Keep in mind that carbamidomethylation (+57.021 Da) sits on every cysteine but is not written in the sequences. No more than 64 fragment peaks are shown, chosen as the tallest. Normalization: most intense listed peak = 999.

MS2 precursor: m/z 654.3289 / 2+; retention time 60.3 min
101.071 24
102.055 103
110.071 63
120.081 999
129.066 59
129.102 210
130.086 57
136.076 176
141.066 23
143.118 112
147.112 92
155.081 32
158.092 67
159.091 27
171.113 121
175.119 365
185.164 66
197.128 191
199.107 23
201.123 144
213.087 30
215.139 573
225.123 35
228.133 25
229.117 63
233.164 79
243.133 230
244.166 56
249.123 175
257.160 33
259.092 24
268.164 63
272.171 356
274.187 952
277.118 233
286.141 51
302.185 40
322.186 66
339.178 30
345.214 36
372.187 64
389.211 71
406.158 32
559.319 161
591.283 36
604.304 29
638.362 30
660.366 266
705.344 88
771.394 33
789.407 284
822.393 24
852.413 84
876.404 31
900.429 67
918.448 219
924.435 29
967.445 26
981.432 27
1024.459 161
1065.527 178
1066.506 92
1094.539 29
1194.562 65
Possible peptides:
  ELFEETGIDVR	almost certain
Formula: C57H90N14O21; Mass error: +2.1 ppm; Share of listed intensity explained: 67%; Backbone bonds with an ion: 8 of 10; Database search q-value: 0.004; Source protein: Nudix hydrolase domain-containing protein (PHATRDRAFT_42851, B7FPS7); Protein positions: 91-101; Protein's organism: Phaeodactylum tricornutum; Neutral mass: 1306.643 Da; Stretches of unproven order: E1-L2, G7-I8
Identified fragments:
  102.055 a1
  120.081 Imm-F
  143.118 internal GI-CO
  158.092 y1-NH3
  171.113 internal GI
  175.119 y1
  201.123 internal ID-CO
  215.139 a2
  225.123 b2-H2O
  229.117 internal ID
  243.133 b2
  249.123 internal FE-CO
  257.160 y2-NH3
  259.092 internal EE
  274.187 y2
  277.118 internal FE
  286.141 internal GID
  389.211 y3
  406.158 internal FEE
  559.319 y5
  660.366 y6
  771.394 y7-H2O
  789.407 y7
  918.448 y8
  1065.527 y9

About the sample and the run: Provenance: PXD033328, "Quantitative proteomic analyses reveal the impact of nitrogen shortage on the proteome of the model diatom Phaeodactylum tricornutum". The sample material stems from Phaeodactylum tricornutum. Sample conditions: strain: Pt1 CCMP2561; material: cells; time: 7 days. The sample was digested using trypsin. Instrument and fragmentation method: Q Exactive HF, HCD.